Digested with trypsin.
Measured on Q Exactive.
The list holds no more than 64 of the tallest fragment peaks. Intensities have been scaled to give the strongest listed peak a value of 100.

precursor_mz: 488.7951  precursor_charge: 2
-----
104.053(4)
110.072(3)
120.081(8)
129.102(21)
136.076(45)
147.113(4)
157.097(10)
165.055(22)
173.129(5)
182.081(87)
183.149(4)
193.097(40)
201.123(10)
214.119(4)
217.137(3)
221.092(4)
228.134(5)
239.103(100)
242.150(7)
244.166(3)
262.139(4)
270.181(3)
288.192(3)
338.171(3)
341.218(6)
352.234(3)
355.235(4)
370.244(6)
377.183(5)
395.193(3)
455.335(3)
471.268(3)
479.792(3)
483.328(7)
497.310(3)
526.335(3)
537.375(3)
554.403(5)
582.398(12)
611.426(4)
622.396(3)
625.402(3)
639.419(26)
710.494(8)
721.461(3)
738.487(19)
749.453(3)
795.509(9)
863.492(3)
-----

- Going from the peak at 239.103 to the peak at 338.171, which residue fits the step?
  Gap of 99.068 observed, consistent with residue mass 99.068 for valine (V).

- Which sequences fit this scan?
  #1 KLQLVGVGY: very high, 99%

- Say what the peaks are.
  internal VG-CO = 129.102 | Y immonium = 136.076 | internal VG = 157.097 | y1 = 182.081 | internal GVG = 214.119 | y2-H2O = 221.092 | y2 = 239.103 | internal LQ = 242.150 | internal LVG = 270.181 | y3 = 338.171 | internal QLV = 341.218 | b3-H2O = 352.234 | internal LQL = 355.235 | b3 = 370.244 | y4-H2O = 377.183 | y4 = 395.193 | a4 = 455.335 | p-H2O++ = 479.792 | b4 = 483.328 | a5 = 554.403 | b5 = 582.398 | a6 = 611.426 | b6-NH3 = 622.396 | b6 = 639.419 | a7 = 710.494 | b7-NH3 = 721.461 | b7 = 738.487 | b8 = 795.509